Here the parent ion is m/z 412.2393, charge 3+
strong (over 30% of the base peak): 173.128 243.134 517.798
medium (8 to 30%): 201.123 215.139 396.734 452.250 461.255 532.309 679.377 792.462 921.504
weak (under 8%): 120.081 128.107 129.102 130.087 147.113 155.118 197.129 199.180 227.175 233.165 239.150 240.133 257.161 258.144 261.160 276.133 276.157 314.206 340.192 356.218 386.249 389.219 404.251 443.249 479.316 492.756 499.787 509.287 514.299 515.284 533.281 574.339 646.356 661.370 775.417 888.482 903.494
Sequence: SLLEIFQKEK - almost certain
Modifications: none
Calculated monoisotopic mass: 1233.6969 Da
Error: -0.7 ppm
Intensity explained: 94%
Fragment assignments: a2 = 173.128, y8(2+) = 517.798, internal-LE = 243.134, y6 = 792.462, internal-LE-28 = 215.139, y5 = 679.377, b2 = 201.123, y7-18(2+) = 452.250, y7(2+) = 461.255, y6(2+) = 396.734, y7 = 921.504, y4 = 532.309, y3 = 404.251, internal-LLE = 356.218, immonium F = 120.081, y1 = 147.113, internal-LL-28 = 199.180, y4-17 = 515.284, y1-18 = 129.102, y9(2+) = 574.339, y5(2+) = 340.192, y4-18 = 514.299, y2-18 = 258.144, internal-LL = 227.175, internal-IF-28 = 233.165, y1-17 = 130.087, internal-IFQ = 389.219, y7-18 = 903.494, y2 = 276.157, internal-FQ = 276.133, y8-17(2+) = 509.287, internal-QK = 257.161, b4 = 443.249, internal-IF = 261.160, b3 = 314.206, y5-18 = 661.370

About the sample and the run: Sample conditions: run type: standard. The fragments were produced by HCD. Source: synthetic peptides.